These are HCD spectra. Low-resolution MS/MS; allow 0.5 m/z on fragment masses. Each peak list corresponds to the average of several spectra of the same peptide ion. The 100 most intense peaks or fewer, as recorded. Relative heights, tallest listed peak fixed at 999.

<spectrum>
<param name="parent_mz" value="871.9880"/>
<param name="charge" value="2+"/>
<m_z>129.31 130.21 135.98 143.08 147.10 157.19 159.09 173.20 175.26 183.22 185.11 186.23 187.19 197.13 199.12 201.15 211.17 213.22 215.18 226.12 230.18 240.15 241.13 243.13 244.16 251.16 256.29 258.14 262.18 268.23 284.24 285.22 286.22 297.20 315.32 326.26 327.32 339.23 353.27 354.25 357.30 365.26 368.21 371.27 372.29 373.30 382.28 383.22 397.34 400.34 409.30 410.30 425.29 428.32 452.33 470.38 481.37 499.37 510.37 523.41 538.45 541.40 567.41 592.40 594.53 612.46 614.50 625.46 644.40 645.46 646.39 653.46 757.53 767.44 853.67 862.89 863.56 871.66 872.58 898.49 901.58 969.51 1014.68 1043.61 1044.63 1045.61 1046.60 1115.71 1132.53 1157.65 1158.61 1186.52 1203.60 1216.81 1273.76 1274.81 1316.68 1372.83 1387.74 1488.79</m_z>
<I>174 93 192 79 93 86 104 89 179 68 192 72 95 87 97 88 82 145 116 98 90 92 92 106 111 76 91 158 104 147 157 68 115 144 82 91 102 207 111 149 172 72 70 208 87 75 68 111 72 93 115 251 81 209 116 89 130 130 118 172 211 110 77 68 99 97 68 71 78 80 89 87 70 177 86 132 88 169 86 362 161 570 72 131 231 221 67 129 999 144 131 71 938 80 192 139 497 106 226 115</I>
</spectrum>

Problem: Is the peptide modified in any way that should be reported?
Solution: No.

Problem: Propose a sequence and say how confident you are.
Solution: QELVGTTIYLDILHK (99%)

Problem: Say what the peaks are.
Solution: y1 at 147.10, y2 at 284.24, y3 at 397.34, y4 at 510.37, y5 at 625.46, y7 at 901.58, y8 at 1014.68, y9 at 1115.71, y11 at 1273.76, y12 at 1372.83, b2 at 258.14, b3 at 371.27, b4 at 470.38, b2-H2O at 240.15, b2-NH3 at 241.13, b3-H2O at 353.27, b3-NH3 at 354.25, b4-H2O at 452.33, a2 at 230.18, a5 at 499.37, precursor-H2O^2+ at 862.89, Y immonium at 135.98, y11 isotope at 1274.81